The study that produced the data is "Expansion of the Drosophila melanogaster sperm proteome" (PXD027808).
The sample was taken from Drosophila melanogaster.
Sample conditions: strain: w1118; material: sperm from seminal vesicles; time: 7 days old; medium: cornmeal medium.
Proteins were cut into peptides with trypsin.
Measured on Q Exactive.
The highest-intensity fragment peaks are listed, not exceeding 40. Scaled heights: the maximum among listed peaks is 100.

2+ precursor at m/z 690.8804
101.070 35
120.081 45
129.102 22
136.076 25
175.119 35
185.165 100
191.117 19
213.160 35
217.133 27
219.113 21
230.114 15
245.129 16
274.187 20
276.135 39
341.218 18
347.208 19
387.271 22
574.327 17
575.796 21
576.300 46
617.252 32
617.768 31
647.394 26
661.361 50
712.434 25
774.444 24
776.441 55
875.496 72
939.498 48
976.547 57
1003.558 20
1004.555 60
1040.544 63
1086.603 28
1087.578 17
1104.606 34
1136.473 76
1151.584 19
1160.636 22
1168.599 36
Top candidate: VIQTYEM[+15.9949]IIVR
Confidence: 99%
Molecular formula: C62H105N15O18S
Error: -1.5 ppm
Bond coverage: 8 of 10
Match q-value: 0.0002
Protein match: Dynein heavy chain at 62B (Dhc62B, Q7KVA7)
Protein positions: 1541-1551
Taxon: Drosophila melanogaster
Neutral mass: 1379.746 Da
Order not fixed by the main ion series: V1-I2, M7-I8
What each peak is: 185.165: a2+, 1040.544: y8+, 976.547: y8-CH4SO+, 776.441: y6+, 939.498: y7+, 1168.599: y9+, 213.160: b2+, 175.119: y1+, 101.070: immonium Q, 1104.606: y9-CH4SO+, 647.394: y5+, 712.434: y6-CH4SO+, 136.076: immonium Y, 387.271: y3+, 575.796: y9-H2O++, 274.187: y2+, 1151.584: y9-NH3+, 341.218: b3+, 230.114: internal QT
Likely co-fragmented peptide: AFGVQTISGTGALR (2+, m/z 689.38): 219.113: b2+, 276.135: b3+, 574.327: y6+, 661.361: y7+, 774.444: y8+, 875.496: y9+, 1003.558: y10+